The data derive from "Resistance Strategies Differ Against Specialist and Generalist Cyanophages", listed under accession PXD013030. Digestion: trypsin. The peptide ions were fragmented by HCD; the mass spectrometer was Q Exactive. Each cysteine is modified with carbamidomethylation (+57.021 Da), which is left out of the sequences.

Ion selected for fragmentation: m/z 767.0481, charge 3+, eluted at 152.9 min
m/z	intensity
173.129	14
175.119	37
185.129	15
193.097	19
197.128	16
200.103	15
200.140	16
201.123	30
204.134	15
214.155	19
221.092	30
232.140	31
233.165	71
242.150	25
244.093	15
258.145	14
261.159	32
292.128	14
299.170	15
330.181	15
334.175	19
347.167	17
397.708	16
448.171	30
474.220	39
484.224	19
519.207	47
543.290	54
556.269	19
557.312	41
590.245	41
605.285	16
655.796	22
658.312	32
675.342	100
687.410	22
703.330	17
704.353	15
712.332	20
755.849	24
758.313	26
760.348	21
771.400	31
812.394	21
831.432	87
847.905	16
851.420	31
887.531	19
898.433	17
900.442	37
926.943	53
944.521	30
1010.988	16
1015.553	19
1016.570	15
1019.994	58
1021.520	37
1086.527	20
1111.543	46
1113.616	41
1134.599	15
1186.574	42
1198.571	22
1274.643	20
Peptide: FISVGTALSEGTVTSHLDHN(deam)GR 0.98
Elemental formula: C98H155N29O35 | Theoretical neutral mass: 2298.1240 Da | Error: -0.7 ppm | Share of listed intensity explained: 26% | Bonds covered: 11 of 21 | Neutral mass: 2298.122 Da
Fragment matches:
173.129	14	none
175.119	37	y(1)
185.129	15	none
193.097	19	none
197.128	16	none
200.103	15	none
200.140	16	none
201.123	30	none
204.134	15	none
214.155	19	none
221.092	30	none
232.140	31	y(2)
233.165	71	a(2)
242.150	25	none
244.093	15	none
258.145	14	internal VGT
261.159	32	b(2)
292.128	14	none
299.170	15	none
330.181	15	b(3)-H2O
334.175	19	none
347.167	17	y(3)
397.708	16	none
448.171	30	none
474.220	39	none
484.224	19	y(4)
519.207	47	none
543.290	54	none
556.269	19	none
557.312	41	none
590.245	41	none
605.285	16	none
655.796	22	none
658.312	32	none
675.342	100	none
687.410	22	none
703.330	17	y(13)-H2O++
704.353	15	none
712.332	20	y(6)
755.849	24	y(14)++
758.313	26	none
760.348	21	none
771.400	31	none
812.394	21	y(15)++
831.432	87	none
847.905	16	y(16)++
851.420	31	none
887.531	19	none
898.433	17	y(17)++
900.442	37	none
926.943	53	y(18)++
944.521	30	none
1010.988	16	y(20)-H2O++
1015.553	19	none
1016.570	15	none
1019.994	58	y(20)++
1021.520	37	none
1086.527	20	none
1111.543	46	none
1113.616	41	none
1134.599	15	none
1186.574	42	none
1198.571	22	none
1274.643	20	none